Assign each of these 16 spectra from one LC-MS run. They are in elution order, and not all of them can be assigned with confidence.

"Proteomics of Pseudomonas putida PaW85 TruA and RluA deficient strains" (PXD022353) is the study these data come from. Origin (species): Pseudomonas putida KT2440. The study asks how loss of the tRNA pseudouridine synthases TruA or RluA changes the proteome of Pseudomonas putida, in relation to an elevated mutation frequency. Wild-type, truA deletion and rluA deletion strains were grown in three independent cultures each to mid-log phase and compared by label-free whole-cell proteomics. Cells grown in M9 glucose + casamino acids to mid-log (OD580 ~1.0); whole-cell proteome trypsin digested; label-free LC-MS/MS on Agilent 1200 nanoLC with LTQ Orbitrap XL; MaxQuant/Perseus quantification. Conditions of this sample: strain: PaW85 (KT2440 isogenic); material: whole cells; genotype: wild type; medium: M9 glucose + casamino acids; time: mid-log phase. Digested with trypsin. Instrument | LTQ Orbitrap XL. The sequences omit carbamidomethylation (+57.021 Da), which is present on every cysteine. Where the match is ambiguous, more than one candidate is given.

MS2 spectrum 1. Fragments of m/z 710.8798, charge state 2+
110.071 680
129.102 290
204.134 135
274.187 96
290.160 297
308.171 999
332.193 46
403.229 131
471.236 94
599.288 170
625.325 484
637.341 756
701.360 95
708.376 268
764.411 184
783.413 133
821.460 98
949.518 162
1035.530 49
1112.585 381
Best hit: GLHYQLAPHAQGK isolated at M+1 (99%)
Formula: C64H98N20O17
Order taken from the database: G1-L2, P8-H9, G12-K13
What each peak is: 308.171 b3+, 637.341 y6+, 110.071 imm H, 625.325 y11++, 1112.585 y10+, 290.160 b3-H2O+, 129.102 y1-H2O+, 708.376 y7+, 599.288 b5+, 949.518 y9+, 204.134 y2+, 783.413 b7+, 403.229 y4+, 821.460 y8+, 471.236 b4+, 332.193 y3+

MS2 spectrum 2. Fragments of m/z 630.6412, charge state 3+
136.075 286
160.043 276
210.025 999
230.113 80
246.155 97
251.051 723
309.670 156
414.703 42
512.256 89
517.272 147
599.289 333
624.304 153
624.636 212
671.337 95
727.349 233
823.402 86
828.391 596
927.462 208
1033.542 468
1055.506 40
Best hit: GEKNELYQVTQSHEAR isolated at M+1 (98%)
Formula: C79H125N25O29
Order taken from the database: G1-L6, H13-E14, A15-R16
What each peak is: 828.391 y7+, 599.289 y5+, 136.075 imm Y, 727.349 y6+, 624.636 p-NH3+++, 927.462 y8+, 624.304 p-H2O+++, 246.155 y2+, 671.337 b6+, 512.256 y4+, 230.113 internal-TQ, 414.703 y7++, 1055.506 y9+

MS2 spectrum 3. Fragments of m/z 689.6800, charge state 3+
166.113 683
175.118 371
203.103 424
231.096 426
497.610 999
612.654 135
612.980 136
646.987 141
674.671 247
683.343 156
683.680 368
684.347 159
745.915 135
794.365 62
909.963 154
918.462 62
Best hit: TEETDGYRAVQVTVGERR isolated at M+1 (60%)
What each peak is: 166.113 y2++, 231.096 b2+, 203.103 a2+, 175.118 y1+, 683.680 p-H2O+++ M+1, 683.343 p-H2O+++, 909.963 y16-NH3++, 745.915 y13++, 918.462 y16++

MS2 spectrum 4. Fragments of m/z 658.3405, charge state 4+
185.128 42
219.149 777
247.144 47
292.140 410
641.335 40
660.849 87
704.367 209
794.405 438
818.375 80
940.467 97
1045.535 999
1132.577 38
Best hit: FVPGHPIAGSEQSGVEASNATLFRR isolated at M+3 (50%); alternatively FVPGHPIAGSEQSGVEASNTALFRR isolated at M+3 (10%)
What each peak is, taking the likeliest candidate: 1045.535 y20++, 219.149 a2+, 794.405 y23+++, 292.140 internal-PGH, 704.367 y13++, 940.467 y18++, 660.849 y12++, 247.144 b2+, 185.128 internal-IA

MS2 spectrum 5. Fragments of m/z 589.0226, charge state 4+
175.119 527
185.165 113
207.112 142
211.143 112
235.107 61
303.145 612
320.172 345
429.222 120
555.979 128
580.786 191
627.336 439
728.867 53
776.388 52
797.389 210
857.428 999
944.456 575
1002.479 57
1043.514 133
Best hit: YAMGTACAADSPLVFSTHSTHK isolated at M+1 (60%)
What each peak is: 944.456 y8+, 627.336 y11++, 797.389 y7+, 207.112 a2+, 1043.514 y9+, 235.107 b2+

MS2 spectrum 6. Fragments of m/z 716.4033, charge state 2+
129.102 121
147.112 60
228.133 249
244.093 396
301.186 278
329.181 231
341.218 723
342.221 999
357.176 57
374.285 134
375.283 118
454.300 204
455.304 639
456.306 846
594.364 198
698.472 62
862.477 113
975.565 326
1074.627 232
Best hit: AGDIVIIRYEGPK isolated at M+1 (99%)
Formula: C65H107N17O19
Order taken from the database: A1-D3, I7-E10, G11-P12
What each peak is: 244.093 b3+, 975.565 y8+, 301.186 y3+, 1074.627 y9+, 329.181 a4+, 594.364 y10++, 129.102 y1-H2O+, 862.477 y7+, 147.112 y1+, 357.176 b4+

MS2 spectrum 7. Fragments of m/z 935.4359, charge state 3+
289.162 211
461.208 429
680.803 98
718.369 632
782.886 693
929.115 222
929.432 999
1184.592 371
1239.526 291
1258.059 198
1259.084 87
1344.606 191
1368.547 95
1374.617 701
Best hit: LSEYSRDCLDELRAETGINYENR isolated at M+1 (60%)
What each peak is: 929.432 p-NH3+++, 782.886 y13++, 718.369 y12++, 1239.526 b10+, 929.115 p-H2O+++, 289.162 y2+, 1258.059 b21++, 1368.547 b11+

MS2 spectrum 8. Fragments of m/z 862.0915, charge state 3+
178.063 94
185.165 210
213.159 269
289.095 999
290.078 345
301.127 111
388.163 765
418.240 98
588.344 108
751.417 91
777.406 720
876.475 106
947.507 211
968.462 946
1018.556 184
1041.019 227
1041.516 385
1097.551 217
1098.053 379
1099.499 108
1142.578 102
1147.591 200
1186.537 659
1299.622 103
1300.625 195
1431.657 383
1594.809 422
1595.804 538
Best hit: CQVLGENGKPVTLSMGCYGIGVSR isolated at M+2 (90%)
Formula: C108H180N32O35S3
Order taken from the database: C1-Q2, G5-T12, G16-C17, G19-I20, G21-R24
What each peak is: 289.095 b2+, 968.462 y9+, 388.163 b3+, 1186.537 y11+, 1041.516 y20++, 1098.053 y21++, 213.159 internal-VL, 185.165 internal-VL-CO, 1147.591 y22++, 1300.625 y12+ M+1, 1099.499 y10+, 588.344 y6+, 1299.622 y12+, 418.240 y4+, 751.417 y7+

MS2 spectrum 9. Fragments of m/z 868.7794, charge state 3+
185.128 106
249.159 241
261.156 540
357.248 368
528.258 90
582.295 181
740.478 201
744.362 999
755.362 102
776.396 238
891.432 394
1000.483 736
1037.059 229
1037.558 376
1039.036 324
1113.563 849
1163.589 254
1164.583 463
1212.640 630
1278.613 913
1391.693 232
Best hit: YIGGHGTSIGGIVIDSGKFPWAENK isolated at M+1 (90%)
Formula: C119H179N31O35
Order taken from the database: Y1-I2, G3-H5, G6-G11, S16-K18, P20-E23, N24-K25
What each peak is: 744.362 y6+, 1278.613 y11+, 1113.563 b12+, 1000.483 b11+, 1212.640 b13+, 261.156 y2+, 1164.583 y10+ M+1, 891.432 y7+, 1163.589 y10+, 249.159 a2+, 776.396 y23+++, 1391.693 y12+, 582.295 y10++, 528.258 b5+

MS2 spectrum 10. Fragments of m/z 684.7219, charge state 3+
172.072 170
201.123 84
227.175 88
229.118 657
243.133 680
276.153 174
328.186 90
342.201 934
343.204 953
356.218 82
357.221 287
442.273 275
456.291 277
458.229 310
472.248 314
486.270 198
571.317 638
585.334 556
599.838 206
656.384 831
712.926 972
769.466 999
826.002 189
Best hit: GNNDLLLLSRPDVIAAIEK isolated at M+1 (90%)
Formula: C90H155N25O29
Order taken from the database: G1-N2, N3-D4, S9-I17, E18-K19
What each peak is: 769.466 y14++, 712.926 y13++, 342.201 internal-DLL, 656.384 y12++, 357.221 internal-LSR, 442.273 y4-H2O+, 599.838 y11++, 826.002 y15++, 276.153 y2+, 172.072 b2+, 328.186 internal-DVI

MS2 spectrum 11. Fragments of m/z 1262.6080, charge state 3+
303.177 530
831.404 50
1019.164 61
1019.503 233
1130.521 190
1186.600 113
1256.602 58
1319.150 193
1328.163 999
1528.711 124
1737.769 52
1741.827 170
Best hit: TTIEGLDTPSDPADVASVEEERSWLVNAIDRDQR isolated at M+1 (60%)
What each peak is: 1328.163 y23++, 303.177 y2+, 1319.150 y23-H2O++, 1130.521 b11+, 1741.827 b32++, 1186.600 y20++, 1256.602 p-NH3+++, 831.404 b8+

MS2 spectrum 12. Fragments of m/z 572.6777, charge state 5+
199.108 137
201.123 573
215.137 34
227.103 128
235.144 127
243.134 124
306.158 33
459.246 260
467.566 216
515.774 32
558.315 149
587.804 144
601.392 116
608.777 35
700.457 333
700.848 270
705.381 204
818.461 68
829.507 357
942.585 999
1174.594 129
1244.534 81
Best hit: WFNDEKGYGFITPESGPDLFVHFR isolated at M+1 (90%)
Formula: C136H184N32O37
Order taken from the database: W1-F10, I11-T12, P13-E14, S15-G16, P17-D18, H22-R24
What each peak is: 700.848 y12++, 459.246 y3+, 467.566 y12+++, 705.381 y5+, 558.315 y4+, 587.804 y10++, 1174.594 y10+, 1244.534 b10+, 818.461 y6+, 306.158 a2+, 515.774 y8++

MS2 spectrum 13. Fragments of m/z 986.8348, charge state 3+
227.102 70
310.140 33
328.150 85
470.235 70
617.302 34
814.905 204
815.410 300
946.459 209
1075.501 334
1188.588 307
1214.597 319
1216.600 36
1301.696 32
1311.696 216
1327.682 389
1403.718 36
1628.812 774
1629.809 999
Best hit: AKAPMISVNCAAIPETLIESELFGHEK isolated at M+3 (90%)
Formula: C130H211N33O41S2
Order taken from the database: A1-A12, P14-L17, S20-L22, G24-K27
What each peak is: 1629.809 y14+ M+1, 1628.812 y14+, 1327.682 b13+, 1075.501 y9+, 1214.597 b12+, 1188.588 y10+, 815.410 y14++ M+1, 946.459 y8+, 814.905 y14++, 328.150 internal-PET, 470.235 y4+, 227.102 internal-PE, 617.302 y5+, 310.140 internal-PET-H2O

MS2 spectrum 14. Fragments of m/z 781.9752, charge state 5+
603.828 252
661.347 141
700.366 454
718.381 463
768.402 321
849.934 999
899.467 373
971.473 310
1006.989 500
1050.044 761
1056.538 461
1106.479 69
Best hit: ALFDTACQQAWNVDGEPGFVYTLDWADRPVVHAR isolated at M+1 (55%)
What each peak is: 849.934 y14++, 1050.044 y18++, 700.366 y18+++, 899.467 y15++, 768.402 y13++, 603.828 y10++, 661.347 y11++, 1106.479 b10+

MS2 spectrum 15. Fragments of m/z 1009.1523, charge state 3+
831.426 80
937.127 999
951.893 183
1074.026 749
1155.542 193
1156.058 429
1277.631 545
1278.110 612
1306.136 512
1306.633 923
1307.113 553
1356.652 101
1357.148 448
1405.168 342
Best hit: DVPTGPFYGYNRPGVDASEGIIGNWWR isolated at M+2 (90%)
Formula: C139H195N37O40
Order taken from the database: D1-V2, P6-F7, G9-I21, I22-R27
What each peak is: 937.127 y25+++, 1306.633 y23++ M+1, 1074.026 y19++, 1277.631 y22++, 1306.136 y23++, 1357.148 y24++ M+1, 1405.168 y25++, 1155.542 y20++, 1356.652 y24++, 831.426 y6+

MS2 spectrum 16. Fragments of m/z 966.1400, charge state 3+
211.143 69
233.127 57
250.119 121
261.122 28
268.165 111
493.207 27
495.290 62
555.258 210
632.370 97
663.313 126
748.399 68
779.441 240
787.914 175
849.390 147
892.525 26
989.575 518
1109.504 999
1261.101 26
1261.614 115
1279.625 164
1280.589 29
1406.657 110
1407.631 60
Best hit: NYPLLFAQSEENPLGIPYWGIECGK isolated at M+1 (90%)
Formula: C134H195N31O39S
Order taken from the database: N1-F6, A7-N12, P13-L14, G15-I16, P17-Y18, G20-I21, E22-K25
What each peak is: 1109.504 y9+, 555.258 y9++, 1279.625 y11+, 849.390 y7+, 663.313 y6+, 250.119 a2+, 1261.614 y11-H2O+, 268.165 internal-PLG, 1406.657 b12+, 211.143 internal-PL, 748.399 b6+, 233.127 internal-YP-CO, 261.122 internal-YP, 493.207 y4+